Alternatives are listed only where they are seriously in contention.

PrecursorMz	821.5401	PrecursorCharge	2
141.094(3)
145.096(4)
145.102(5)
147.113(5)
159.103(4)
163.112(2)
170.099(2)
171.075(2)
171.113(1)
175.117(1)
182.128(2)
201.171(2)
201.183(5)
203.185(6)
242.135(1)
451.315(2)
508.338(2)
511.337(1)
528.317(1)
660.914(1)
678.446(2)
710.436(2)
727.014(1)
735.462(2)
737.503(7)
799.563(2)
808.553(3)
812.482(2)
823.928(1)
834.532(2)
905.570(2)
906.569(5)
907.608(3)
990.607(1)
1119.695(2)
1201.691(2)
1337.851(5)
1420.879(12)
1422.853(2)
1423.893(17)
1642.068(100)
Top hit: [+304.2054]-K[+304.2054]AVGGLGK[+304.2054] 0.90
Chemical formula: C53[13C]21H132N19[15N]3O18; Calculated mass: 1641.0706 Da; Intensity explained: 55%; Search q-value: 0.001; Observed mass: 1641.066 Da; Order not shown by the fragments: none
Annotated peaks: 451.315 y1, 508.338 y2, 511.337 b5(2+), 678.446 y4, 735.462 y5, 737.503 b1, 808.553 b2, 834.532 y6, 905.570 y7, 907.608 b3, 1642.068 prec

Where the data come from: The sample is from Mus musculus. Tissue homogenized for total protein; purified SOD1 dimer/trimer proteins covalently linked to magnetic carboxyl beads for pull-down; bound proteins eluted and identified by MALDI TOF/TOF mass spectrometry (5800 TOF/TOF), results processed in Scaffold. Experimental condition: genotype: wild type; material: skeletal muscle; extract: bead-bound proteins from SOD1 pull-down. The digestion used trypsin. Measurements were performed with 5800 TOF/TOF as the instrument.